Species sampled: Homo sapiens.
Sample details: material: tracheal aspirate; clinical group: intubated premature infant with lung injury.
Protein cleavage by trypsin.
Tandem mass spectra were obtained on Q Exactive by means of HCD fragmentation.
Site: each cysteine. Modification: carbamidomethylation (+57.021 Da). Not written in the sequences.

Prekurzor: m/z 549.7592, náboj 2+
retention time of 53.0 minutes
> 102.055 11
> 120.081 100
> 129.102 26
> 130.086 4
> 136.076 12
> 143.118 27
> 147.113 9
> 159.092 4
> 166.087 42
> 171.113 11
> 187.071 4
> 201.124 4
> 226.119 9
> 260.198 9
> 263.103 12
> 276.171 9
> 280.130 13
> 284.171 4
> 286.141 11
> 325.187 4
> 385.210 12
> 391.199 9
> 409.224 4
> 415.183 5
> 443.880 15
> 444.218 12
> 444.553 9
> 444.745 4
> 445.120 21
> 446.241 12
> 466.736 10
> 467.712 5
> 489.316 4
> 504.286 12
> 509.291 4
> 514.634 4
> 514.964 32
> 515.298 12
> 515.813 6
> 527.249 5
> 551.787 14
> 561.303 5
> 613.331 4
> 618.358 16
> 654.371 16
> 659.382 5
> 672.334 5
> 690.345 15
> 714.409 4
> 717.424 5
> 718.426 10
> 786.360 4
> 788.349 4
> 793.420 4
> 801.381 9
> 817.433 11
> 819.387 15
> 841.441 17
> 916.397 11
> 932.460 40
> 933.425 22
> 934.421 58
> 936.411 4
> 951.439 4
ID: FKDLGEENF (prob. 99%)
Formula: C50H71N11O17
Theoretical neutral mass: 1097.5029 Da
Backbone bonds with an ion: 8 of 8
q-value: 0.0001
Species: Homo sapiens
Observed mass: 1097.504 Da
Specificity: one end was not made by the enzyme
Fragment assignments: y1+ = 166.087 | y2+ = 280.130 | y8+ = 951.439 | b2+ = 276.171 | b3+ = 391.199 | b4+ = 504.286 | b5+ = 561.303 | b6+ = 690.345 | b7+ = 819.387 | b8+ = 933.425 | y2-NH3+ = 263.103 | y8-NH3+ = 934.421 | y8-NH3++ = 467.712 | b6-H2O+ = 672.334 | b7-H2O+ = 801.381 | b8-NH3+ = 916.397 | internal LG-CO = 143.118 | internal LG = 171.113 | internal GE = 187.071 | internal DLG = 286.141 | internal DLGE = 415.183 | immonium E = 102.055 | immonium F = 120.081